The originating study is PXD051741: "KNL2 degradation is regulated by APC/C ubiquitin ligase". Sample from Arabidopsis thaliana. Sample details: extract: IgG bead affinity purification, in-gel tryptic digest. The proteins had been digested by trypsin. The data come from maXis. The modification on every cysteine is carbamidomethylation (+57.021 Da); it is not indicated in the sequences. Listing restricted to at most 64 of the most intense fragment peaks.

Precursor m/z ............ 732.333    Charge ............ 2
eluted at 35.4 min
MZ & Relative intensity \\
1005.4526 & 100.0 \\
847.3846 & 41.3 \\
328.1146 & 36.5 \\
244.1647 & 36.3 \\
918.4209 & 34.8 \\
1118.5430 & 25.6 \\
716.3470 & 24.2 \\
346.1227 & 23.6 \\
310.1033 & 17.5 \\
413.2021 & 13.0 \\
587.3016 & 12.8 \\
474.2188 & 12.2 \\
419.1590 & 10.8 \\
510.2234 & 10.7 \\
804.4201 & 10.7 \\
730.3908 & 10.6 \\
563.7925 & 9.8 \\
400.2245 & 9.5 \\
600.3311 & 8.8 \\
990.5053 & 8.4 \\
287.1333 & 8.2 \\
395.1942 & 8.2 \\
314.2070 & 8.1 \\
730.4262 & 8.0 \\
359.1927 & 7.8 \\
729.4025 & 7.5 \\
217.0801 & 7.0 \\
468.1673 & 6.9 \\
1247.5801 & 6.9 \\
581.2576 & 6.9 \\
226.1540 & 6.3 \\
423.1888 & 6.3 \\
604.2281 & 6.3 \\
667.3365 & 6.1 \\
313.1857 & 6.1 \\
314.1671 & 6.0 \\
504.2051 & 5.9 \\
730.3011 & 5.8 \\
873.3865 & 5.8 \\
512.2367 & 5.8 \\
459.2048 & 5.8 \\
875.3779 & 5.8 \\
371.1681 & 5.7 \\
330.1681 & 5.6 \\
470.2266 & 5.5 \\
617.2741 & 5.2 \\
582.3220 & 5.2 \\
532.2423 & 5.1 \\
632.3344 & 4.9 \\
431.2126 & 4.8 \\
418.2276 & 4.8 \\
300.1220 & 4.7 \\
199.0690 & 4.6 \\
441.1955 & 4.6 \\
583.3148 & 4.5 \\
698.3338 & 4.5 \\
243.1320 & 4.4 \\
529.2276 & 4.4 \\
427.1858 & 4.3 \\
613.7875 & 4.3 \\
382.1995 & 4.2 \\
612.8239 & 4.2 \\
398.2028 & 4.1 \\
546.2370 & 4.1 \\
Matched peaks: 244.16 y2, 359.19 y3, 474.22 y4, 587.30 y5, 716.35 y6, 847.38 y7, 918.42 y8, 1005.45 y9, 1118.54 y10, 1247.58 y11, 217.08 b2, 346.12 b3, 459.20 b4, 546.24 b5, 617.27 b6, 226.15 y2-H2O, 698.33 y6-H2O, 199.07 b2-H2O, 328.11 b3-H2O, 441.20 b4-H2O, 730.30 b7-H2O, 431.21 a4, 243.13 int. EI, 419.16 int. SAME
Best hit: ESEISAMEIDDPK [confident]
Share of listed intensity explained: 61%
Bond coverage: 10 of 12
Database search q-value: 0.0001
Species: Arabidopsis thaliana
Measured neutral mass: 1462.651 Da
Order not fixed by the main ion series: E1-S2, P12-K13